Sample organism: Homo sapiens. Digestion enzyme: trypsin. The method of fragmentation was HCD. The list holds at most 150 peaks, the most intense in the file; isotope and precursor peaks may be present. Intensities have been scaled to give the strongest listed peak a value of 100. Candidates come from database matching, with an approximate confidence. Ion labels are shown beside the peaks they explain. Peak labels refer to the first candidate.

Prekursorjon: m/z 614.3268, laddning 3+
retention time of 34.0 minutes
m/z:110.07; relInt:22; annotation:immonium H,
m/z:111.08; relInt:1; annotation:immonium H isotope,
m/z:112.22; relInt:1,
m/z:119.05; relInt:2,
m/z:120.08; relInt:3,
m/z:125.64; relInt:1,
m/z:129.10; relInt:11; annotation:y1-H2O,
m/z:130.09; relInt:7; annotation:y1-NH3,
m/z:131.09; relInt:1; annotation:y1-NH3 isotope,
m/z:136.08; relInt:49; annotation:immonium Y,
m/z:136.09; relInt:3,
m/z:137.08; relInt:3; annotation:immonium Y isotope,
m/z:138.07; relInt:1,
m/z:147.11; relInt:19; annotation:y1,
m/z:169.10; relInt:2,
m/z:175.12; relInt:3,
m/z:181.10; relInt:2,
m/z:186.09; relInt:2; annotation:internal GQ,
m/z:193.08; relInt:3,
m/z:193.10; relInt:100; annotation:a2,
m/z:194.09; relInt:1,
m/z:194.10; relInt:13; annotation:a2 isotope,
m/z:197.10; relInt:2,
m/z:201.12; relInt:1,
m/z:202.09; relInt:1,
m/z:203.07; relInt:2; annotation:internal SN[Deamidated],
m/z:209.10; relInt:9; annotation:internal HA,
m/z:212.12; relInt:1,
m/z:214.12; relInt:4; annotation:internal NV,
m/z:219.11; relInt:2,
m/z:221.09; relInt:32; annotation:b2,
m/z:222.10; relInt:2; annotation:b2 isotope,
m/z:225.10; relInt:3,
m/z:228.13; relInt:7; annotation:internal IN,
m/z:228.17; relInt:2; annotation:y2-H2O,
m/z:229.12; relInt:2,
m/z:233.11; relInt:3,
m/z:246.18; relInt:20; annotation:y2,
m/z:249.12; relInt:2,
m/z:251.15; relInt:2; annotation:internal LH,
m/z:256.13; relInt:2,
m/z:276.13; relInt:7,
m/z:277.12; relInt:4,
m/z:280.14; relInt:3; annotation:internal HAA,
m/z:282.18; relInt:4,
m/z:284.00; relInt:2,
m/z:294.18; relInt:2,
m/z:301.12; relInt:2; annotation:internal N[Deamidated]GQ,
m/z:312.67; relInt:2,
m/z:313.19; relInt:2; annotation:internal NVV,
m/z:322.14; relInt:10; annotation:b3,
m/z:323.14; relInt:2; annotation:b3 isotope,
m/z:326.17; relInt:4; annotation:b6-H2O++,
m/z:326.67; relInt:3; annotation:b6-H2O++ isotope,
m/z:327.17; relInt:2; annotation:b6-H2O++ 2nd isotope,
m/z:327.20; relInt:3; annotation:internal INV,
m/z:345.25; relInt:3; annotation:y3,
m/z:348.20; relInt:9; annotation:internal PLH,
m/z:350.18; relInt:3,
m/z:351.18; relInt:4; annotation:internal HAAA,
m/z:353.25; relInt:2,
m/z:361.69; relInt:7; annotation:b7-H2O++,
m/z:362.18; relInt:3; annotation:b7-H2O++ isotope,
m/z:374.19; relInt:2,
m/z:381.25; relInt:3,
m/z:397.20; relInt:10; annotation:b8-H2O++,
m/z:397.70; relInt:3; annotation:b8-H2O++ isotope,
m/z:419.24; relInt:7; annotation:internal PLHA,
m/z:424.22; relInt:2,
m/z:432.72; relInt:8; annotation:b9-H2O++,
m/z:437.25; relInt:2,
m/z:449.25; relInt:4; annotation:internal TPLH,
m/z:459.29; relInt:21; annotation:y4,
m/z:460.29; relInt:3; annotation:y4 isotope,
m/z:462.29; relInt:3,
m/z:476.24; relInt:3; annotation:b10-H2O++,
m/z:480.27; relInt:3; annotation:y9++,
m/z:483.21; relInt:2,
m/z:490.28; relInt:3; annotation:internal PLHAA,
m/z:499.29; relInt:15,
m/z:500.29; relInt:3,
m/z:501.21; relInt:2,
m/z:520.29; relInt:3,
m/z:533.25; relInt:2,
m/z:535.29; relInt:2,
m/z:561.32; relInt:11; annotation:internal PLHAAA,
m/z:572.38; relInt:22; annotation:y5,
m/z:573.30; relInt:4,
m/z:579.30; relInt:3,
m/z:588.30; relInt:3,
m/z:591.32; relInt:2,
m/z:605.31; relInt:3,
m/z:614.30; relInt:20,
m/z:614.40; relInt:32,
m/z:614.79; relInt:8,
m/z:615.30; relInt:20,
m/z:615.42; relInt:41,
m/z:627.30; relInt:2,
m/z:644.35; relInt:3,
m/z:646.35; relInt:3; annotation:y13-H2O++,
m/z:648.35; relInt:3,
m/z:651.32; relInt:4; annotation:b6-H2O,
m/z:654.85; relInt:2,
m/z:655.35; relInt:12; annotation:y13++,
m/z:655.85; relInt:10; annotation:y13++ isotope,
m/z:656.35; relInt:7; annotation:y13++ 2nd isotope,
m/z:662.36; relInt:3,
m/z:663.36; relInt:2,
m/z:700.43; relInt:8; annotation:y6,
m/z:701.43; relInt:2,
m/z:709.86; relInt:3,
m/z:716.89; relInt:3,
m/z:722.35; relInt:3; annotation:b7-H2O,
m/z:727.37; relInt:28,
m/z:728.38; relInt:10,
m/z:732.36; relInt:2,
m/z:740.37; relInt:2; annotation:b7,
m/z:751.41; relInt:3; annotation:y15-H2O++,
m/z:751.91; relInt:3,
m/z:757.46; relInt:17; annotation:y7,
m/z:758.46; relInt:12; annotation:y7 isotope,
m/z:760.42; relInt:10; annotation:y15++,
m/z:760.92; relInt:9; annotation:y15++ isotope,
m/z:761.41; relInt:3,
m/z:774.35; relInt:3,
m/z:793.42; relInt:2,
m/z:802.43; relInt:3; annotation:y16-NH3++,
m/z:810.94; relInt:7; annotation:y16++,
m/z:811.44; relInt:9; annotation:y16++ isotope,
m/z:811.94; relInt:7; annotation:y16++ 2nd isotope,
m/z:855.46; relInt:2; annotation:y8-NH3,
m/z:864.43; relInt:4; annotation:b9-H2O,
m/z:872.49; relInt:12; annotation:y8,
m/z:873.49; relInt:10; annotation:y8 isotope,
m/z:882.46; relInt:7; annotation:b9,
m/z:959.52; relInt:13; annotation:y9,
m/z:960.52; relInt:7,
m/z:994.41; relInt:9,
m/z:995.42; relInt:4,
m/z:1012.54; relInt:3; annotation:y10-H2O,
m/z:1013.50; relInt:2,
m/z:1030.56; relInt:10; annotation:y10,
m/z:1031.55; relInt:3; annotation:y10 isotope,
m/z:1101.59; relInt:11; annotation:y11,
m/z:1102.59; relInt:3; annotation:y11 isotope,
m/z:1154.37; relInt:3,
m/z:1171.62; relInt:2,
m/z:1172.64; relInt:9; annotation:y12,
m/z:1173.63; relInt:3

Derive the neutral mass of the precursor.
Computed: 1839.959 Da. Method: (m/z − 1.00728) × 3.

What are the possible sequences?
GYTPLHAAASN[Deamidated]GQINVVK (prob. 99%)

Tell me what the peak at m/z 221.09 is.
Peak m/z 221.09 -> b2: the first 2 residues (GY), charge 1+.

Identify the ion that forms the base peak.
Ion: a2. m/z: 193.10. Corresponds to the first 2 residues (GY), charge 1+, minus CO.

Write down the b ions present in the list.
b2, b3, b7 and b9.

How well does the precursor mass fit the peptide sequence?
Error +5.8 ppm vs. calculated m/z 614.3232.